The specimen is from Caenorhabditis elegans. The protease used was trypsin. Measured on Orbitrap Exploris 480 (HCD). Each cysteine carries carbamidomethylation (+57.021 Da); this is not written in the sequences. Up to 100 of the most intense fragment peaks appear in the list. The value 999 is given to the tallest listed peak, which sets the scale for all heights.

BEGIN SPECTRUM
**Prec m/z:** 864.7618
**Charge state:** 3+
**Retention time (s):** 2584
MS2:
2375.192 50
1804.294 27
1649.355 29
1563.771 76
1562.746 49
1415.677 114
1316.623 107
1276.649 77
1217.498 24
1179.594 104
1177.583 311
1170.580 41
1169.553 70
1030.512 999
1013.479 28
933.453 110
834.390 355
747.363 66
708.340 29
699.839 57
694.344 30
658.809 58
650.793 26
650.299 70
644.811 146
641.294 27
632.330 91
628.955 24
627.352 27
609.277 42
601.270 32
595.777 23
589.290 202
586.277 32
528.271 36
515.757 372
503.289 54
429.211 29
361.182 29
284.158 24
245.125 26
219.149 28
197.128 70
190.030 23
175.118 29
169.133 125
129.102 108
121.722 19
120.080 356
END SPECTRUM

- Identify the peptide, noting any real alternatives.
  VKDGQVENNAGGFVFPVSDETQVR
Probability: 0.99
Runners-up: -

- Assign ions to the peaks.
  y9 (1030.512), y9^2+ (515.757), imm. F (120.080), y7 (834.390), y10 (1177.583), y10^2+ (589.290), PV-28 internal (169.133), b14 (1415.677), y8 (933.453), b13 (1316.623), y5 (632.330), y11 (1276.649), PV internal (197.128), b13-17^2+ (650.299), b12 (1169.553), y6 (747.363), b13^2+ (658.809), b14-17^2+ (699.839), y4 (503.289), b15 (1562.746), b5 (528.271), y1 (175.118), GGFV internal (361.182), b14^2+ (708.340), y9-17 (1013.479), b6 (627.352), FP internal (245.125), PVS internal (284.158)